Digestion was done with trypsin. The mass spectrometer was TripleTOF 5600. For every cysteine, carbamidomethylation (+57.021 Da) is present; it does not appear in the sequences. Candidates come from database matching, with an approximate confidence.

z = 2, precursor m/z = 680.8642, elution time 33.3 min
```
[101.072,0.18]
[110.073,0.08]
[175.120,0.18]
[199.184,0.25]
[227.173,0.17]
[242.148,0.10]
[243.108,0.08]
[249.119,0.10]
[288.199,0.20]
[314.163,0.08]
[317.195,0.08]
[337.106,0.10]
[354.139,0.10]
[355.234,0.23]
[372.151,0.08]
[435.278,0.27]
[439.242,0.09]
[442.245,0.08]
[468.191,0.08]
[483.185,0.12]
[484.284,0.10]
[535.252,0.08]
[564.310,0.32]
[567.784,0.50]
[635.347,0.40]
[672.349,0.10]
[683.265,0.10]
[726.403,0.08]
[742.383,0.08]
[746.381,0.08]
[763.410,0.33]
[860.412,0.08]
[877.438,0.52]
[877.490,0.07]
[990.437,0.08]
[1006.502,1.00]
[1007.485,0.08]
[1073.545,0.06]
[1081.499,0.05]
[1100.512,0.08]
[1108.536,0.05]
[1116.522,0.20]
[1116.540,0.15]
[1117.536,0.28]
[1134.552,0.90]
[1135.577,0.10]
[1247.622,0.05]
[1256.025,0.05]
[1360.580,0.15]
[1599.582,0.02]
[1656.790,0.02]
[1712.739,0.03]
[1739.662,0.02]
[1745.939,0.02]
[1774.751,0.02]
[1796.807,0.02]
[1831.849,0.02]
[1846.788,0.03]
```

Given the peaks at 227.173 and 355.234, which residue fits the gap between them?
A difference of 128.061 is observed; it matches glutamine (Q), residue mass 128.059.

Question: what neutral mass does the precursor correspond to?
1359.714 Da = 2 × (m/z − 1.00728).

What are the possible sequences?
{"LIQENQAEFLR": 0.99}

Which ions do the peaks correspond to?
175.120: y(1)
288.199: y(2)
435.278: y(3)
564.310: y(4)
635.347: y(5)
763.410: y(6)
877.438: y(7)
1006.502: y(8)
1134.552: y(9)
567.784: y(9) 2+
1247.622: y(10)
227.173: b(2)
355.234: b(3)
484.284: b(4)
1073.545: b(9)
746.381: y(6)-NH3
860.412: y(7)-NH3
1116.540: y(9)-H2O
1117.536: y(9)-NH3
199.184: a(2)
672.349: precursor-NH3 2+
242.148: internal-IQ
243.108: internal-NQ
354.139: internal-QEN-H2O
372.151: internal-QEN
101.072: imm(Q)

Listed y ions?
y1, y2, y3, y4, y5, y6, y7, y8, y9 and y10.

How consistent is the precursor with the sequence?
-0.6 ppm, based on a calculated m/z of 680.8646.

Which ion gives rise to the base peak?
The m/z 1006.502 peak is y(8), meaning the last 8 residues (ENQAEFLR), charge 1+.

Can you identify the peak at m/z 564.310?
The annotation at m/z 564.310 is y(4), which stands for the last 4 residues (EFLR), charge 1+.